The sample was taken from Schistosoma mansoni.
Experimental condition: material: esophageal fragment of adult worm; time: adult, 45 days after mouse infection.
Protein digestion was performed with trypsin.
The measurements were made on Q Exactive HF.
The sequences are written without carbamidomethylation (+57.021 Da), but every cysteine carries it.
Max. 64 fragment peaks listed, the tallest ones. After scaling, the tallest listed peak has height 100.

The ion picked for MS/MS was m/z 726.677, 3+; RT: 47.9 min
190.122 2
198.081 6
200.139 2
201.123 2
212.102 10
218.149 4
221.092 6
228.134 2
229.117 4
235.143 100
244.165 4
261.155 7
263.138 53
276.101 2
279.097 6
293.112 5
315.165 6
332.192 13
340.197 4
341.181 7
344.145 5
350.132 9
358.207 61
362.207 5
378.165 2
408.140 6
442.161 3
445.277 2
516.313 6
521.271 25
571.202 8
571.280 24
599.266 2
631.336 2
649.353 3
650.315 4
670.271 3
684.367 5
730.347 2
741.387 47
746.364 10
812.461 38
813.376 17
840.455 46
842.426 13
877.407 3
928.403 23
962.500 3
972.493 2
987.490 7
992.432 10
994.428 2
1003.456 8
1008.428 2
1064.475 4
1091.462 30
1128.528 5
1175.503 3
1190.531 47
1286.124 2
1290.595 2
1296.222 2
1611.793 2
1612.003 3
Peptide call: RLEGDIGVM(ox)QADMDDAINAK
Reliability: secure
Molecular formula: C88H148N26O34S2
Peak annotations: y2-H2O at 200.139, y2-NH3 at 201.123, y2 at 218.149, y3-NH3 at 315.165, y3 at 332.192, y4 at 445.277, y5 at 516.313, b5 at 571.280, y6 at 631.336, b6 at 684.367, b7 at 741.387, y7 at 746.364, a8 at 812.461, b8 at 840.455, y8 at 877.407, b9 at 987.490, y9 at 992.432
Likely interfering peptide: YVVYDYEYPNK [z=2] - y2 at 261.155, b2 at 263.138, y3 at 358.207, b3 at 362.207, y4 at 521.271, y5 at 650.315, y6 at 813.376, y7 at 928.403, y8 at 1091.462, y9 at 1190.531